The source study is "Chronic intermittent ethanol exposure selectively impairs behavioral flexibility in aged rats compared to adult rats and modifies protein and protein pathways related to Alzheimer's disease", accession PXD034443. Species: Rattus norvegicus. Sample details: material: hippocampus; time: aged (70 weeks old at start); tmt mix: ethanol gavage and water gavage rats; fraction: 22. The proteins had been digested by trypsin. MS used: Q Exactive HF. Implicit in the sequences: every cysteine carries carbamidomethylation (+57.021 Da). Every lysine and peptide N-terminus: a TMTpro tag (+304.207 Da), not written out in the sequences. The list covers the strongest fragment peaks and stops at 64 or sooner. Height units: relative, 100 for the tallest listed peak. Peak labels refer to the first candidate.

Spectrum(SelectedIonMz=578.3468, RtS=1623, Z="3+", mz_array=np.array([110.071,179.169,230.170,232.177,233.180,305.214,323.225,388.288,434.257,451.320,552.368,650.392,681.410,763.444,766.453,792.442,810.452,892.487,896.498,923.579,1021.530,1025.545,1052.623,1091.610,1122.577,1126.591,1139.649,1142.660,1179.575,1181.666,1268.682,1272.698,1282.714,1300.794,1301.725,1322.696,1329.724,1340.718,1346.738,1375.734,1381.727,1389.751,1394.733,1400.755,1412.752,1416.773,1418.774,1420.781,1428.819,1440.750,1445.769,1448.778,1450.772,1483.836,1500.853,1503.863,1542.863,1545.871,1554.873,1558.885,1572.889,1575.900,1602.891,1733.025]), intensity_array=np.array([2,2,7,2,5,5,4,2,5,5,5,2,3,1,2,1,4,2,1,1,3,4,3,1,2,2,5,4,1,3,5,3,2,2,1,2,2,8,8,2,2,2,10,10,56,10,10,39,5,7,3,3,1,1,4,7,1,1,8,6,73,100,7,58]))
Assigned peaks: 451.320 is y(1)+ +K; 552.368 is y(2)+ +T; 681.410 is y(3)+ +E; 810.452 is y(4)+ +E; 650.392 is y(6)++ +GK; 434.257 is b(1)+ +E; 923.579 is b(3)+ +GK; 1052.623 is b(4)+ +E; 1181.666 is b(5)+ +E; 1282.714 is b(6)+ +T; 792.442 is y(4)-H2O+; 1733.025 is prec+; 305.214 is tag ion
Top hit: EGKEETK
Estimated confidence: fairly high
PTMs: only the fixed ones | Error: -0.2 ppm | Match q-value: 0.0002 | Observed mass: 1732.019 Da | Stretches of unproven order: G2-K3